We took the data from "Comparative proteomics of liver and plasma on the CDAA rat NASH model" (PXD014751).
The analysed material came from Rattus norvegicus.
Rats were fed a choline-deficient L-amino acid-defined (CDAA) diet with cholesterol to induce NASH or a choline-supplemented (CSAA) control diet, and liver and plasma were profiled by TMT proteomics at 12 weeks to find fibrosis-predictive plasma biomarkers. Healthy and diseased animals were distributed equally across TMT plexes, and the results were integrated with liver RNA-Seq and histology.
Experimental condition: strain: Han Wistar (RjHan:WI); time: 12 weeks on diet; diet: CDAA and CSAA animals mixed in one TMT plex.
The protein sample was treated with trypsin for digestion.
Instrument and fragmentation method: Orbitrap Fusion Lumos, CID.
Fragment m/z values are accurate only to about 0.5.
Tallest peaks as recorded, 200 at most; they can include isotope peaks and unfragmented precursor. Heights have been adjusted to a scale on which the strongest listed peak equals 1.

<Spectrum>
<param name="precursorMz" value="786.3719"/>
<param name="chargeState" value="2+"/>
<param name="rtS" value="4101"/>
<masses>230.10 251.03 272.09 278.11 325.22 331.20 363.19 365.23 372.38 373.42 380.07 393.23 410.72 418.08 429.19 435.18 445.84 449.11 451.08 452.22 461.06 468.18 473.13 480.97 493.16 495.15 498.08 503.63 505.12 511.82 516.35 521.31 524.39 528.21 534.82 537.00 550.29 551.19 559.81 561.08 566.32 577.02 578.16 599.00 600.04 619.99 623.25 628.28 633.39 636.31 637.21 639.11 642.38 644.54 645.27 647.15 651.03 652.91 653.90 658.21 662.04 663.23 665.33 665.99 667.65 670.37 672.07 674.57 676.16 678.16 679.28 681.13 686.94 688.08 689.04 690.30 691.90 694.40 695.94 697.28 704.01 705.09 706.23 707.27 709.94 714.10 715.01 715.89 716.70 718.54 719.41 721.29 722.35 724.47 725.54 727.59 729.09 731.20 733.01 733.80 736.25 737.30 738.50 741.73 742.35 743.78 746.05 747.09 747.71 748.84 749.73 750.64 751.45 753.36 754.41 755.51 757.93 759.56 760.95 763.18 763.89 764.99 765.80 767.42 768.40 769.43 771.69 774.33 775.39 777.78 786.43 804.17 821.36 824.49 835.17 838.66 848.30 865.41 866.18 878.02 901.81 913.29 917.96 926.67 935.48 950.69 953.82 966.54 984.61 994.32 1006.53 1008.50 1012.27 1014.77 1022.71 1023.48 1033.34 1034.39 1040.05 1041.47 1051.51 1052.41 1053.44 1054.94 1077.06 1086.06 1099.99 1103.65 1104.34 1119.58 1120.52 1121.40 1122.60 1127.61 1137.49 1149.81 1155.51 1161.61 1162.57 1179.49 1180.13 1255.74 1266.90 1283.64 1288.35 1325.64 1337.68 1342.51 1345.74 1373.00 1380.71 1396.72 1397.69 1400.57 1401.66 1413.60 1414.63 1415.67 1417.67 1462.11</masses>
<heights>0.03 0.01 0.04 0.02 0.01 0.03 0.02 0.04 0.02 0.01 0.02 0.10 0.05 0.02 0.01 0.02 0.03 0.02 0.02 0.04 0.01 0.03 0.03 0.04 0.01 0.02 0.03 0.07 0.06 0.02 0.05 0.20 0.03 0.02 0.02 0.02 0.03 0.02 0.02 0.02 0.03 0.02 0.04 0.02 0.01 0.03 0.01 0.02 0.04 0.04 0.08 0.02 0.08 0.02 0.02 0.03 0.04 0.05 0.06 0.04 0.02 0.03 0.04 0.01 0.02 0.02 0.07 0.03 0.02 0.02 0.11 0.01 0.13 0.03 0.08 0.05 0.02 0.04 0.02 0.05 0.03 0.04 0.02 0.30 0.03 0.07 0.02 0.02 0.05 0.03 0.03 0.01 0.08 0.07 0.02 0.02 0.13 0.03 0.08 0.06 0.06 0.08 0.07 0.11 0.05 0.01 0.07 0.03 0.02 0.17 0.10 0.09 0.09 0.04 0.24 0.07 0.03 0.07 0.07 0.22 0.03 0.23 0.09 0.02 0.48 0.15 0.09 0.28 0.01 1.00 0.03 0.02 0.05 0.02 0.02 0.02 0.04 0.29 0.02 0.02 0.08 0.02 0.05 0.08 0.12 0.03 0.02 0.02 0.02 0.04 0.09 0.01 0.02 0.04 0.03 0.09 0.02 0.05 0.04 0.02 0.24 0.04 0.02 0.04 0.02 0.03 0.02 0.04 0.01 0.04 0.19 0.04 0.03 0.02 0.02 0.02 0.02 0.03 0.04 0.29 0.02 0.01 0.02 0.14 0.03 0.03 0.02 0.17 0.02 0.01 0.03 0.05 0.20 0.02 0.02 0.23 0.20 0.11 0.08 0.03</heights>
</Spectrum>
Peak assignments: y3 +YNR = 452.22 | y4 +N = 566.32 | y7 +NNA = 865.41 | y9 +GE = 1051.51 | y10 +Q = 1179.49 | b1 +(+229.16)-Y = 393.23 | b2 +Q = 521.31 | b4 +GE = 707.27 | b5 +N = 821.36 | b6 +N = 935.48 | b7 +A = 1006.53 | b8 +N = 1120.52 | b9 +Y = 1283.64 | b10 +N = 1397.69 | y10-18 = 1161.61 | b4-17 = 690.30 | b10-17 = 1380.71 | a1 = 365.23 | a3 = 550.29 | parent-18^2+ = 777.78 | y9 M+1 = 1052.41 | b8 M+1 = 1121.40
Assignment: (+229.16)-YQGENNANYNR [firm]
Modified residues: a TMT 6/10/11-plex tag on the N-terminus; Formula: C63[13C]4H99N20[15N]O23; Matched intensity: 29%; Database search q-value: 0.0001; Protein: Sialate O-acetylesterase (Siae, P82450); Measured neutral mass: 1570.729 Da; Cleavage: one end was not made by the enzyme; Residues whose order the peaks leave open: G3-E4